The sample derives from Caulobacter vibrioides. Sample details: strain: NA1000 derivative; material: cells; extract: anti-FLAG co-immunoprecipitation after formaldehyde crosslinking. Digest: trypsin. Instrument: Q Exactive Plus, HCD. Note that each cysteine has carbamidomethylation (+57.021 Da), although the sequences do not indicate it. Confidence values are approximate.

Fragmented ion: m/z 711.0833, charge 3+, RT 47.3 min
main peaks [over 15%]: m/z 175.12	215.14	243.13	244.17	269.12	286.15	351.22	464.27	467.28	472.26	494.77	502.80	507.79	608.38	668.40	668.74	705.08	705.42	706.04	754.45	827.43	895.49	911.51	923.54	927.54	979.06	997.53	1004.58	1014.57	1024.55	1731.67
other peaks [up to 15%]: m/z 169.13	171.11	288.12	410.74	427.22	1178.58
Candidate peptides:
- ERPLQPVLALSPEISAVRR, probability 99%
PTMs: none | Chemical formula: C94H163N29O27 | Monoisotopic mass: 2130.2273 Da | Precursor error: +0.4 ppm | Intensity explained: 63% | Cleavages seen: 9 of 18 | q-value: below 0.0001 | From protein: Pyruvate kinase (CCNA_02130, A0A0H3C915) | Protein positions: 388-406 | Species: Caulobacter vibrioides | Observed mass: 2130.228 Da | Order not shown by the fragments: E1-R2, P3-Q5, P6-V7, P12-E13, I14-R18
Peak labels: 175.12 y1; 351.22 y6++; 927.54 y8; 464.27 y8++; 1014.57 y9; 507.79 y9++; 754.45 y14++; 923.54 y17++; 286.15 b2; 410.74 b7++; 467.28 b8++; 1004.58 b9; 502.80 b9++; 979.06 b18++; 269.12 b2-NH3; 705.08 precursor-H2O+++; 171.11 int AV; 215.14 int EI-CO; 243.13 int EI; 427.22 int LSPE; 705.42 precursor-H2O+++ iso1